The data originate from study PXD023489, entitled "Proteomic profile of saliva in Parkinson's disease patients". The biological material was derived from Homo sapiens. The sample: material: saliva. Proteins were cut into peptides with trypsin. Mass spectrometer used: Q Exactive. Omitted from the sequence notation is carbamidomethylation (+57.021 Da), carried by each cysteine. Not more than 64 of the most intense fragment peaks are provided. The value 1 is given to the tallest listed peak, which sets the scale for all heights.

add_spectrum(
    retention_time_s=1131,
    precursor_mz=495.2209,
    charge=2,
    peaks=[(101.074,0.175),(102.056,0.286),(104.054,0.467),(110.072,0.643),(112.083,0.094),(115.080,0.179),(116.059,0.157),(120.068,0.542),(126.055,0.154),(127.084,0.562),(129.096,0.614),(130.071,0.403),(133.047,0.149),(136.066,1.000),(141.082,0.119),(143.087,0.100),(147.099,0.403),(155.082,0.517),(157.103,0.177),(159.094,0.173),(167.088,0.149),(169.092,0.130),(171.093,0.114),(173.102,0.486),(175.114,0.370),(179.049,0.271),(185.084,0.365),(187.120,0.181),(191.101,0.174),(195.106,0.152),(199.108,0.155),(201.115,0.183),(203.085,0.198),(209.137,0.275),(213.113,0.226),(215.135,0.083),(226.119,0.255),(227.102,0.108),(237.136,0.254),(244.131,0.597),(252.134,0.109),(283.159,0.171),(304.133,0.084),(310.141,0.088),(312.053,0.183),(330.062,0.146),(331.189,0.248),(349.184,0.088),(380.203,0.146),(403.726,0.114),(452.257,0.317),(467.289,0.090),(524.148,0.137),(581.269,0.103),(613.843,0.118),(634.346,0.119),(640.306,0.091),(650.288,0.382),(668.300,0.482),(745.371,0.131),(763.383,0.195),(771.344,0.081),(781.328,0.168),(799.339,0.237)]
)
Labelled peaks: {"120.068": "y1+", "191.101": "y2+", "237.136": "b2+", "581.269": "b6+", "668.300": "b7+", "799.339": "b8+", "102.056": "y1-H2O+", "304.133": "y3-H2O+", "650.288": "b7-H2O+", "781.328": "b8-H2O+", "209.137": "a2+", "640.306": "a7+", "771.344": "a8+", "104.054": "M immonium", "110.072": "H immonium"}
Best hit: HVGTEGSMAT - very strong, 99%
Modified residues: none
Elemental formula: C39H64N12O16S
Monoisotopic mass: 988.4284 Da
Share of listed intensity explained: 27%
Backbone bonds with an ion: 5 of 9
Observed mass: 988.427 Da
Cleavage: one end was not made by the enzyme